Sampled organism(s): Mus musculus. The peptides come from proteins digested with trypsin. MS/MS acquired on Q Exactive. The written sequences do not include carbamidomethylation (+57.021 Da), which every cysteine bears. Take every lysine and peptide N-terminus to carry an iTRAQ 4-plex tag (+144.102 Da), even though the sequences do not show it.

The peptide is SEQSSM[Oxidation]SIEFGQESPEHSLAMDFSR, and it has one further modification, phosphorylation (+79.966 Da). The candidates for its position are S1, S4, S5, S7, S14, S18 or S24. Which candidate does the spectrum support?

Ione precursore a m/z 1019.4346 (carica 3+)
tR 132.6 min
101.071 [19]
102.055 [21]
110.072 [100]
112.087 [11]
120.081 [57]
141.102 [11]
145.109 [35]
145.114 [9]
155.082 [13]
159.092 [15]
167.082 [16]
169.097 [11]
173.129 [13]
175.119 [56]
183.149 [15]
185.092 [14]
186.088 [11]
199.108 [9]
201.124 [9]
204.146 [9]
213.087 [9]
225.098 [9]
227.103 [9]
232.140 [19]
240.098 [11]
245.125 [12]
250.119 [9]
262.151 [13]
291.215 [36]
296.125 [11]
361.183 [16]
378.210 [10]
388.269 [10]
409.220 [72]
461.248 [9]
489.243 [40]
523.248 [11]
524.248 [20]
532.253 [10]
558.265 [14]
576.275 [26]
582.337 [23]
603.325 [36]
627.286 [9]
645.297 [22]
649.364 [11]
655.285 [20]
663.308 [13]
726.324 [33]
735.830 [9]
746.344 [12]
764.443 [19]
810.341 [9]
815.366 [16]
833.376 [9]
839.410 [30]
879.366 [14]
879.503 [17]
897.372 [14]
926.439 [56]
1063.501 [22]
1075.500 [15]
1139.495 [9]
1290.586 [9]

The modification lies on S14, hence SEQSSM[Oxidation]SIEFGQES[Phospho]PEHSLAMDFSR. The signal assigned to y9++ at 532.253, y8 at 926.439 and y9 at 1063.501 is compatible with S14 and not with S18. S14, not S7, is consistent with b7 at 897.372 and b9 at 1139.495. Placement on S14 fits b5 at 663.308, b6 at 810.341 and b7 at 897.372; placement on S5 does not.

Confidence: 99%
Explained peaks:
101.071  imm. Q
102.055  imm. E
110.072  imm. H
112.087  imm. R-NH3
120.081  imm. F
145.109  cleaved tag
173.129  int. SI-CO
175.119  y1
186.088  int. GQ
199.108  int. PE-CO
201.124  int. SI
204.146  a1
225.098  int. HS
227.103  int. PE
232.140  b1
245.125  y2-NH3
262.151  y2
361.183  b2
409.220  y3
461.248  a3
489.243  b3
523.248  y9-H2O++
524.248  y4
532.253  y9++
558.265  b4-H2O
576.275  b4
645.297  y11++
655.285  y5
663.308  b5
726.324  y6
746.344  b6-CH4SO
810.341  b6
833.376  b7-CH4SO
839.410  y7
879.366  b7-H2O
897.372  b7
926.439  y8
1063.501  y9
1075.500  b9-CH4SO
1139.495  b9